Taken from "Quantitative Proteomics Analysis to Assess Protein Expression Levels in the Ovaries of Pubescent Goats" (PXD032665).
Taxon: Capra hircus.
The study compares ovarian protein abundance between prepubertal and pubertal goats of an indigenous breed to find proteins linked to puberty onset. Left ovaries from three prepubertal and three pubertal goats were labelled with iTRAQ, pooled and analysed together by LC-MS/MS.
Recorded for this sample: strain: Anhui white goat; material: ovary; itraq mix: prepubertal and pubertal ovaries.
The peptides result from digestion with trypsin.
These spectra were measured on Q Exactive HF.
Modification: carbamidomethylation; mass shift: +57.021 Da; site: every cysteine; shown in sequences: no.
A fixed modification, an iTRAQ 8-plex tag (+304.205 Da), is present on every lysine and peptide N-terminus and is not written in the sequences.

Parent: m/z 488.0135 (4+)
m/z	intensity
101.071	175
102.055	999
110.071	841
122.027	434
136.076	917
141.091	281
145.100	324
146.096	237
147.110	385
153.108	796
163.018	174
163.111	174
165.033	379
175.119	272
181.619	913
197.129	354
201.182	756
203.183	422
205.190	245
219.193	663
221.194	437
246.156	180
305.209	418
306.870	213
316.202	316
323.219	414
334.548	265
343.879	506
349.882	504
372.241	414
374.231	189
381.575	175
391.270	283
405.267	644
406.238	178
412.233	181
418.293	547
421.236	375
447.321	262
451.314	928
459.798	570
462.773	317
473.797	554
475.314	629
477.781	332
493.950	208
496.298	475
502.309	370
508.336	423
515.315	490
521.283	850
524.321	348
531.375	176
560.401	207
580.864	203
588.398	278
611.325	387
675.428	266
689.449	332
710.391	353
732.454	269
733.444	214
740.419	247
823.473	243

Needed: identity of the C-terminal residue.
Arginine [R].

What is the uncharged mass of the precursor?
By the relation M = (m/z − 1.00728) × 4, M is 1948.025 Da.

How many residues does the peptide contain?
14 residues long.

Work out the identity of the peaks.
175.119: y1 +R
246.156: y2 +A
496.298: y4 +LH
611.325: y5 +D
710.391: y6 +V
823.473: y7 +L
521.283: b2 +TD
101.071: Imm-Q
110.071: Imm-H
136.076: Imm-Y

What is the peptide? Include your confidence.
TDVNYTQLVDLHAR
Probability: 0.99
Also possible: nothing close

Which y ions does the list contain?
y1, y2, y4, y5, y6 and y7.

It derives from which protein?
Glutathione peroxidase (GPx4, C7EXB8), residues 74 to 87.

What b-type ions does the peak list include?
b2.

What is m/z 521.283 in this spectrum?
Ion: b2. m/z: 521.283. Corresponds to the first 2 residues (TD), charge 1+.